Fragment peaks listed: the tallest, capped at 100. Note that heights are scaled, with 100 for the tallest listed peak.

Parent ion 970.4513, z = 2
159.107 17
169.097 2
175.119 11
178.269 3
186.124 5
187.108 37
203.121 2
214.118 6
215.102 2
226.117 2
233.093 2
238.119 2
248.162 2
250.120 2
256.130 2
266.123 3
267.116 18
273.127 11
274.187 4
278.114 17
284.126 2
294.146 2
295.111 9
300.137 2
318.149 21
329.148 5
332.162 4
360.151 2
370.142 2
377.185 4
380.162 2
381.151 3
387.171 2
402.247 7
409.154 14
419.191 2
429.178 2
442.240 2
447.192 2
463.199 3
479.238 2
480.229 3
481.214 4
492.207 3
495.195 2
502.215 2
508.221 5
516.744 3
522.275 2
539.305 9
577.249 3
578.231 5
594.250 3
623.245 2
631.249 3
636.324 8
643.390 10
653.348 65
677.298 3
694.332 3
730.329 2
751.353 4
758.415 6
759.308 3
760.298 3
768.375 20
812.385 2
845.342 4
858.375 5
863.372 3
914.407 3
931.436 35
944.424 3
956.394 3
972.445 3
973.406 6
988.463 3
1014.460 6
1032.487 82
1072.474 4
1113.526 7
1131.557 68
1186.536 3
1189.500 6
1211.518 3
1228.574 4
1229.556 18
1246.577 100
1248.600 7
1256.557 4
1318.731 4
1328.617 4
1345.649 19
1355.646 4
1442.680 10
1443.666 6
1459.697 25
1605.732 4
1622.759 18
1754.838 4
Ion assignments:
y1	175.119
y2	274.187
y3	402.247
y4	539.305
y5	653.348
y6	768.375
y7	931.436
y8	1032.487
y8(2+)	516.744
y9	1131.557
y10	1246.577
y11	1345.649
y12	1459.697
y13	1622.759
b2	187.108
b3	318.149
b4	481.214
y4-NH3	522.275
y5-NH3	636.324
y6-NH3	751.353
y7-NH3	914.407
y10-H2O	1228.574
y10-NH3	1229.556
y11-NH3	1328.617
y12-NH3	1442.680
y13-NH3	1605.732
b2-H2O	169.097
b3-H2O	300.137
b4-H2O	463.199
b5-H2O	577.249
b5-NH3	578.231
b6-NH3	677.298
int NV-CO	186.124
int NV	214.118
int VD	215.102
int YN-CO	250.120
int HQ	266.123
int MY-CO	267.116
int YN	278.114
int MY	295.111
int NVD	329.148
int YNV	377.185
int MYN	409.154
int NHQV	479.238
int YNVD	492.207
int DNHQ	495.195
int VMYN	508.221
Call: SVMYNVDVTYDNHQVR (99%)
Modifications: none; Elemental formula: C83H126N24O28S; Bonds covered: 14 of 15; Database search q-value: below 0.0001; From protein: Uncharacterized protein (g.43786, A0A1B6FBW4); Position in protein: 31-46; Observed mass: 1938.888 Da; Order not shown by the fragments: S1-V2

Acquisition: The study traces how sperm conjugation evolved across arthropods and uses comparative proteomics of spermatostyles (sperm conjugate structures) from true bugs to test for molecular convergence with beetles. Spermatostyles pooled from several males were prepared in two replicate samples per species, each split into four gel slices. Sample details: organism: Cuerna striata; material: spermatostyles (pooled from several males); extract: SDS-PAGE gel slice, in-gel tryptic digest; fraction: gel slice 2. The digestion used trypsin. Measurements were performed with Orbitrap Fusion Lumos as the instrument.